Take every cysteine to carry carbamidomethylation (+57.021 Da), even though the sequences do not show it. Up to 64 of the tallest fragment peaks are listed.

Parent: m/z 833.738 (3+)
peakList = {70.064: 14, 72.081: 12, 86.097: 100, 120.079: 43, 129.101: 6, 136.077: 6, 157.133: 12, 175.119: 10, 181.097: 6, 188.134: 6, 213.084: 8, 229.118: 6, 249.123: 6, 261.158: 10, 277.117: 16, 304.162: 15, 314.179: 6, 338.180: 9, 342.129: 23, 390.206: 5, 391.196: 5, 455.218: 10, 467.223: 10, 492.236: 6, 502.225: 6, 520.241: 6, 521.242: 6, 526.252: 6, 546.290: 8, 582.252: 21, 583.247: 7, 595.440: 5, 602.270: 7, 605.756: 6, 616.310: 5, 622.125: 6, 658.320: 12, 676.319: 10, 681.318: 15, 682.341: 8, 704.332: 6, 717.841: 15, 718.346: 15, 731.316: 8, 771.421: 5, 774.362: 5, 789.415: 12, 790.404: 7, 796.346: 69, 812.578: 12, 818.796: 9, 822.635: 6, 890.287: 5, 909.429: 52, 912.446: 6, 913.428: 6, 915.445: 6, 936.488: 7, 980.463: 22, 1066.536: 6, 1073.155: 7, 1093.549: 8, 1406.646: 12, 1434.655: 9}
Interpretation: GVFSEGVLFEPDELAIDVDEYR [0.99]
Chemical formula: C113H167N25O39; Calculated monoisotopic mass: 2498.1853 Da; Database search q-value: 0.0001; Protein match: Large ribosomal subunit protein uL10 (rplJ, I3R884); Location: 195-216; Species: Haloferax mediterranei; Order taken from the database: G1-F3, G6-V7, P11-E13
Peak annotations:
m/z 175.119: y1
m/z 338.180: y2
m/z 467.223: y3
m/z 582.252: y4
m/z 681.318: y5
m/z 796.346: y6
m/z 909.429: y7
m/z 455.218: y7++
m/z 980.463: y8
m/z 1093.549: y9
m/z 1434.655: y12
m/z 717.841: y12++
m/z 912.446: y15++
m/z 304.162: b3
m/z 391.196: b4
m/z 520.241: b5
m/z 676.319: b7
m/z 789.415: b8
m/z 936.488: b9
m/z 1406.646: b13
m/z 502.225: b5-H2O
m/z 658.320: b7-H2O
m/z 129.101: a2
m/z 229.118: internal ID
m/z 249.123: internal FE-CO
m/z 261.158: internal LF
m/z 277.117: internal FE
m/z 342.129: internal EPD
m/z 526.252: internal PDELA
m/z 70.064: Imm-P
m/z 72.081: Imm-V
m/z 86.097: Imm-L/I
m/z 120.079: Imm-F
m/z 136.077: Imm-Y
m/z 718.346: y12++ isotope

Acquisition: Organism of origin: Haloferax mediterranei ATCC 33500. Recorded for this sample: strain: R-4 (ATCC 33500); material: membrane fraction (detergent micelles); genotype: wild type; treatment: anaerobic with 50 mM nitrate (denitrifying); time: 6 days anaerobic incubation; medium: 20% salt water with 0.5% yeast extract; extract: Triton X-100 solubilised membrane proteins; method: reversed-phase peptide LC, positive ESI QTOF, Auto MS/MS. Cleaved with trypsin. Frag. method: CID.